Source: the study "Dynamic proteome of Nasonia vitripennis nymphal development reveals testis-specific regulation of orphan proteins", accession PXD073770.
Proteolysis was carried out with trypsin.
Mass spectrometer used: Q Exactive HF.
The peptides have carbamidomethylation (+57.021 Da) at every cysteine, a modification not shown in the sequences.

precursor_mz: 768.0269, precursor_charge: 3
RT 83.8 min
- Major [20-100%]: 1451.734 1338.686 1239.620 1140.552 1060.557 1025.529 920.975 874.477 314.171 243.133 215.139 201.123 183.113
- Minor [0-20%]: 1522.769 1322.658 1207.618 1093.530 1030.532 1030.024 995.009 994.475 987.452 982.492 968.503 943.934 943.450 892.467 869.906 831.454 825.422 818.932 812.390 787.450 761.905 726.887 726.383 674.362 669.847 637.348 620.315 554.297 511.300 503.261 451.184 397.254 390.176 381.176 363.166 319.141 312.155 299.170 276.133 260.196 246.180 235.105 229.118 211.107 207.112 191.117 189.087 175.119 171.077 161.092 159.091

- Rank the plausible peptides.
  EVTSFDTAEDFWSLYNHIK
How sure: very strong
Runners-up: none close

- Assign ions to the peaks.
  y2	260.196
y3	397.254
y4	511.300
y5	674.362
y6	787.450
y7	874.477
y8	1060.557
y9	1207.618
y10	1322.658
y13²⁺	812.390
y14²⁺	869.906
y15²⁺	943.450
b2	229.118
b2-H2O	211.107
b3-H2O	312.155
a2	201.123
internal TSFD	451.184
W immonium	159.091
Probably co-isolated: LEAFGFNALVVDGHDVEELVK (3+), giving b2 243.133, y2 246.180, b3 314.171, y8 968.503, y9 1025.529, y10 1140.552, y11 1239.620, y12 1338.686